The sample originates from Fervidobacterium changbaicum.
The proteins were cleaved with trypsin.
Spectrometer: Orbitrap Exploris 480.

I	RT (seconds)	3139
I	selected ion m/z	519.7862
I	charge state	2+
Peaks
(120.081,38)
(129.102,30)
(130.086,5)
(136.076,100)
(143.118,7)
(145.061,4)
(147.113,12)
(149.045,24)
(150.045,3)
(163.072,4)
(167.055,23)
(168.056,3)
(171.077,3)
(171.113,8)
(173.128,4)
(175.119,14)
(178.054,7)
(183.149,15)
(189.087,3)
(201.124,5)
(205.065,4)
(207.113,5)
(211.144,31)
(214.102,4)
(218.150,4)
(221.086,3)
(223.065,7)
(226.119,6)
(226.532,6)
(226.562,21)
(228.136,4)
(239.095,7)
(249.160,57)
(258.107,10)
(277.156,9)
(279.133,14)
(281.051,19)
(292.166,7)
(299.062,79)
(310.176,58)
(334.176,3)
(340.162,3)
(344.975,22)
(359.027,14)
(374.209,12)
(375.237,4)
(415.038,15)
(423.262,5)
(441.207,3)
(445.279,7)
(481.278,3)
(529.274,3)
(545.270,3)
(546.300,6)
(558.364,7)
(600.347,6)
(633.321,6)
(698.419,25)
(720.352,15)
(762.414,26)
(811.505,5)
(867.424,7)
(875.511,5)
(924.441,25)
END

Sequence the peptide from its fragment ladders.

A precursor at m/z 519.7862 with charge 2+ means a neutral mass of 1037.558 Da.

With water plus a proton (19.018) as the starting point, the y ladder from the C-terminus reads:
y1 147.113: +128.095 = K
y2 218.150: +71.037 = A
y? 445.279: +227.129 = a gap that could be A + R, or L/I + N, or Q + V
y? 558.364: +113.085 = L/I
y? 762.414: +204.050 = a gap that could be G + M(+15.99)
y? 875.511: +113.097 = L/I
Final y -> MH+: 163.05 = Y

Beginning at a proton (1.007), read the b ions from the N-terminus:
b2 277.156: +276.149 = a gap that could be L/I + Y
b3 334.176: +57.020 = G

From b 334.176, y 558.364 and the neutral mass: 147.03 = M(+15.99)

What the steps support is YLGM(ox)L(227.129 Da)AK; they leave the rest open. Any L could be I.

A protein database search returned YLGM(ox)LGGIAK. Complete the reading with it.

Gap 227.129 -> GGI (227.127)
Peptide mass: 1037.558 Da (calculated).

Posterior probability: 99%
Peak identities: 129.102: y1-H2O; 130.086: y1-NH3; 136.076: imm(Y); 147.113: y1; 201.124: y2-NH3; 218.150: y2; 228.136: internal LGG; 249.160: a2; 277.156: b2; 334.176: b3; 445.279: y5; 558.364: y6; 698.419: y8-CH4SO; 762.414: y8; 811.505: y9-CH4SO; 875.511: y9